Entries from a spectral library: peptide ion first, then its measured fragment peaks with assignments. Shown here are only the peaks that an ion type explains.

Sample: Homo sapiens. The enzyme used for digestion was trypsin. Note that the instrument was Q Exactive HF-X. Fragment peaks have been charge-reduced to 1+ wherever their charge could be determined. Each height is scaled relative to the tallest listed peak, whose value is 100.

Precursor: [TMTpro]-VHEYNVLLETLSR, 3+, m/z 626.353
110.072,49 imm. H
136.076,19 imm. Y
158.092,5 y1-NH3
175.119,17 y1
186.124,4 int(NV-CO)
199.181,4 int(LL-CO)
214.119,3 int(NV)
215.139,3 int(TL)
227.175,4 int(LL)
243.134,4 int(LE)
245.124,9 y2-NH3
262.151,4 y2
267.109,4 int(HE)
278.114,6 int(YN)
305.214,4 tag ion
326.171,5 int(LET-H2O)
327.202,2 int(NVL)
344.182,5 int(LET)
358.209,4 y3-NH3
375.235,4 y3
376.288,9 a1
404.283,55 b1
457.267,4 y8-NH3²⁺
465.244,4 b5-H2O²⁺
476.283,22 y4
513.347,17 a2
541.342,90 b2
587.315,4 y5-H2O
605.326,25 y5
642.390,19 a3
670.385,100 b3
700.400,3 y6-H2O
718.410,53 y6
805.453,16 a4
813.484,2 y7-H2O
831.494,58 y7
833.448,37 b4
919.496,22 a5
930.463,4 b5-NH3
930.562,17 y8
947.491,93 b5
1018.564,11 a6
1027.576,3 y9-NH3
1044.605,23 y9
1046.560,24 b6
1207.668,14 y10
1336.709,4 y11
1473.768,3 y12
Assignment confidence: confident, 99%